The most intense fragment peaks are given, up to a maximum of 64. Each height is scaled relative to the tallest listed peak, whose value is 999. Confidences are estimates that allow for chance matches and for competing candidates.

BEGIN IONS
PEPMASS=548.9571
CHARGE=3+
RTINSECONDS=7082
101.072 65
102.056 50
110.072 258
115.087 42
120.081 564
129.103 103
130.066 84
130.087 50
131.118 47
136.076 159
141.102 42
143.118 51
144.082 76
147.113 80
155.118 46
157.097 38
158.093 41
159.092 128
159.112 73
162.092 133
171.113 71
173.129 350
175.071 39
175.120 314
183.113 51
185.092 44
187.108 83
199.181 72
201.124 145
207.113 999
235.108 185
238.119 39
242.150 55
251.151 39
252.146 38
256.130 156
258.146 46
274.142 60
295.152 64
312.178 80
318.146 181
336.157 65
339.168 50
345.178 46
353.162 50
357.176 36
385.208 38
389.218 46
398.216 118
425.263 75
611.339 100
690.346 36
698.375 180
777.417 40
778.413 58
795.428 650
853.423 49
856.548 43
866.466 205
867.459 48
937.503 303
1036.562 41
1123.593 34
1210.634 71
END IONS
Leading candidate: SFTVSSVAAPSWLHR
P(correct): 0.99
Modifications: none
Calculated monoisotopic mass: 1643.8420 Da
Share of listed intensity explained: 80%
Backbone bonds with an ion: 13 of 14
Source protein: Vigilin (HDLBP, Q00341)
Protein positions: 363-377
Species: Homo sapiens
Precursor neutral mass: 1643.849 Da
Stretches of unproven order: S1-F2
Fragment ions: 110.072: imm(H), 120.081: imm(F), 143.118: int. VA-CO, 157.097: int. PS-CO, 158.093: y(1)-NH3, 159.092: imm(W), 159.112: int. VS-CO, 171.113: int. VA, 173.129: int. TV-CO, 175.071: int. SS, 175.120: y(1), 183.113: int. TV-H2O, 185.092: int. PS, 187.108: int. VS, 201.124: int. TV, 207.113: a(2), 235.108: b(2), 238.119: int. APS-H2O, 242.150: int. VAA, 251.151: int. LH, 256.130: int. APS, 258.146: int. SVA, 274.142: int. VSS, 295.152: y(2)-NH3, 312.178: y(2), 318.146: b(3)-H2O, 336.157: b(3), 345.178: int. SSVA, 398.216: y(6)^2, 425.263: y(3), 611.339: y(4), 690.346: b(7)-H2O, 698.375: y(5), 777.417: y(6)-H2O, 795.428: y(6), 866.466: y(7), 937.503: y(8), 1036.562: y(9), 1123.593: y(10), 1210.634: y(11)

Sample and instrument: The material is from Homo sapiens. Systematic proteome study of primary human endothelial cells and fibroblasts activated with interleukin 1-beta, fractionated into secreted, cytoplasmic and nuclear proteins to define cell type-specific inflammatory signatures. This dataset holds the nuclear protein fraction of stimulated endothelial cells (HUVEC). Recorded for this sample: strain: HUVEC (primary human umbilical vein endothelial cells); material: endothelial cells; treatment: interleukin 1-beta; extract: nuclear protein fraction; method: label-free DDA, Q Exactive. The peptide ions were fragmented by HCD.